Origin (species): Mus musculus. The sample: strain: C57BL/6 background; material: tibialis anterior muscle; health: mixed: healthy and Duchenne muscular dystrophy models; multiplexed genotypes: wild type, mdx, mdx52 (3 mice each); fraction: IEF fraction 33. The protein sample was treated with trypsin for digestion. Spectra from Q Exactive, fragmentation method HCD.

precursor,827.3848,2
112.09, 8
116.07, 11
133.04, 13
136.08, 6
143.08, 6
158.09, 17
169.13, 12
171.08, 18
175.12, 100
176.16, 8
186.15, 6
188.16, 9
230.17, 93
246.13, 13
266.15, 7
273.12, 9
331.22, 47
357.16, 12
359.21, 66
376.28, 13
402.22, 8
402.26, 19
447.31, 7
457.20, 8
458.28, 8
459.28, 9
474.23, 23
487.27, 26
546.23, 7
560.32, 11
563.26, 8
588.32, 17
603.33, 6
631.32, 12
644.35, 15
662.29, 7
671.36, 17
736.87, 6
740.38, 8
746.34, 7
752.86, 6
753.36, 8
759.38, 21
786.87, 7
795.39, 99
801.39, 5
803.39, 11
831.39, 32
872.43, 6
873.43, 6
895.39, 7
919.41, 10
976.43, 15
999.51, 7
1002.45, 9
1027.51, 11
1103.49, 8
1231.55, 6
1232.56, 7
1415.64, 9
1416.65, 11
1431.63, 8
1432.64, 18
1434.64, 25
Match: [TMT6plex]-EQTM[Oxidation]C[Carbamidomethyl]PVC[Carbamidomethyl]LDR 0.99
Mods: a TMT 6/10/11-plex tag on the N-terminus, oxidation on M4, carbamidomethylation on C5 and carbamidomethylation on C8
Monoisotopic mass: 1652.7523 Da
Cleavages seen: 7 of 10
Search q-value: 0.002
Protein's organism: Mus musculus
Residues whose order the peaks leave open: P6-V7, C8-D10
Matched peaks: 175.12 (y(1)), 795.39 (prec-CH4SO++), 230.17 (tag ion), 359.21 (b(1)), 331.22 (a(1)), 831.39 (b(5)-CH4SO), 487.27 (b(2)), 759.38 (y(6)), 588.32 (b(3)), 671.36 (b(4)-CH4SO), 158.09 (y(1)-NH3), 133.04 (imm. C(cam)), 357.16 (int C[Carbamidomethyl]PV), 560.32 (a(3)), 1027.51 (b(7)-CH4SO), 919.41 (y(7)), 1002.45 (y(8)-CH4SO), 273.12 (y(2)-NH3), 459.28 (a(2)), 1103.49 (y(9)-CH4SO), 112.09 (imm. R-NH3), 563.26 (y(4)), 546.23 (y(4)-NH3), 1232.56 (y(10)-CH4SO iso1), 895.39 (b(5)), 1231.55 (y(10)-CH4SO)